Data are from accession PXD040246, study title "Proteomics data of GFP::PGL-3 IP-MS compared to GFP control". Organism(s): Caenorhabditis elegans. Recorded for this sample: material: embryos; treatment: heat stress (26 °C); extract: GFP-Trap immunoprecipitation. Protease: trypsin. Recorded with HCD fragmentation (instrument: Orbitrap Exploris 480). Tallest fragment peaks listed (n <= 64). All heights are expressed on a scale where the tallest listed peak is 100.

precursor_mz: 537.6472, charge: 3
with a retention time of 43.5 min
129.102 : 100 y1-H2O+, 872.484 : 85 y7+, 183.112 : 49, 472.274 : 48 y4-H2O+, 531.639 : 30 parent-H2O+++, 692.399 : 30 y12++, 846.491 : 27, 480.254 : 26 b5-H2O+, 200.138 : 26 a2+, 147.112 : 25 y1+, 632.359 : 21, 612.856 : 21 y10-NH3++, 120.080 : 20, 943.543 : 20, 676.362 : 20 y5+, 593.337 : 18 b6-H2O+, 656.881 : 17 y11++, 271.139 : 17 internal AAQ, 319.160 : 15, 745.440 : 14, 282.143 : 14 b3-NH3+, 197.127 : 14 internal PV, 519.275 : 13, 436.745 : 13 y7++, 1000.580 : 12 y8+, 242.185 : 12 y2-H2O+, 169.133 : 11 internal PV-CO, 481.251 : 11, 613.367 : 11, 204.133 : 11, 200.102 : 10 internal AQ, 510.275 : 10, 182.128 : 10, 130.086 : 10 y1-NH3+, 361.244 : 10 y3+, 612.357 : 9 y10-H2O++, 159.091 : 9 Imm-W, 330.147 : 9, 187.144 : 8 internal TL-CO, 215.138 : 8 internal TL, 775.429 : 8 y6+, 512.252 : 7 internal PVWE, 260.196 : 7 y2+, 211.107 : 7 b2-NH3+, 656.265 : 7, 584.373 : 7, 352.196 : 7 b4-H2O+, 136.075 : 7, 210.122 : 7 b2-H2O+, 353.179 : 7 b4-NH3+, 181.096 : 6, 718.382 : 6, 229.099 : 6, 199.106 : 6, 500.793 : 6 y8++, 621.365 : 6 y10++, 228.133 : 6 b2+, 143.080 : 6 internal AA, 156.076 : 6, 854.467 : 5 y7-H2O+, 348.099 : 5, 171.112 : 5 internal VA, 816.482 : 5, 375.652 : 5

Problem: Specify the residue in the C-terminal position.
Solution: Lysine (K)

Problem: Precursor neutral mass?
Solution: Result 1609.920 Da; calc: (m/z − 1.00728) × 3.

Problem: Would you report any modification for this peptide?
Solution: No, none to report.

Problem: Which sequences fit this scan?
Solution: QVAAQLKPVWETLK (confidence 99%)